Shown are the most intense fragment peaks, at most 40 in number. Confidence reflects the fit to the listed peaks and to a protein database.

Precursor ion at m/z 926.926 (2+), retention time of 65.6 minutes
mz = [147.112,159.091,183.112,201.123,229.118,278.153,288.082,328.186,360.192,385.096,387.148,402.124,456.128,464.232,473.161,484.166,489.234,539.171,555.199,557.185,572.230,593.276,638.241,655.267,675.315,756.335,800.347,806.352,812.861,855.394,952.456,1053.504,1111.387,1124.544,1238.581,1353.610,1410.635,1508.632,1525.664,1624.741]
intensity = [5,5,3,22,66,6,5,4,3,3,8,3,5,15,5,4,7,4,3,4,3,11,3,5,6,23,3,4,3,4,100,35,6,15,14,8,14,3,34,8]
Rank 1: VEVN[Deamidated]GDNATPVYEWMK
Probability: 0.99
Other candidates: none close
PTMs: deamidation on N4
Cleavages seen: 14 of 15
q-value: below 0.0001
Observed mass: 1851.837 Da
Order not fixed by the main ion series: V1-E2
Peaks accounted for: {"y1": 147.112, "y2": 278.153, "y3": 464.232, "y4": 593.276, "y5": 756.335, "y6": 855.394, "y7": 952.456, "y8": 1053.504, "y9": 1124.544, "y10": 1238.581, "y11": 1353.610, "y12": 1410.635, "y13": 1525.664, "y14": 1624.741, "y14²⁺": 812.861, "b2": 229.118, "b3": 328.186, "b8": 800.347, "y13-NH3": 1508.632, "a2": 201.123, "internal-N[Deamidated]GD": 288.082, "internal-PVY": 360.192, "internal-VN[Deamidated]GD": 387.148, "internal-N[Deamidated]GDN": 402.124, "internal-PVYE": 489.234, "internal-PVYEW": 675.315, "internal-PVYEWM": 806.352, "immonium W": 159.091}

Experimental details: Taxon: Sordaria macrospora. Recorded for this sample: strain: R19027 (wild type); genotype: wild type; genome: PRJNA391581; material: mycelium; time: 7 days; medium: BMM liquid medium; method: trypsin digestion, pH 8. Proteolysis was carried out with trypsin.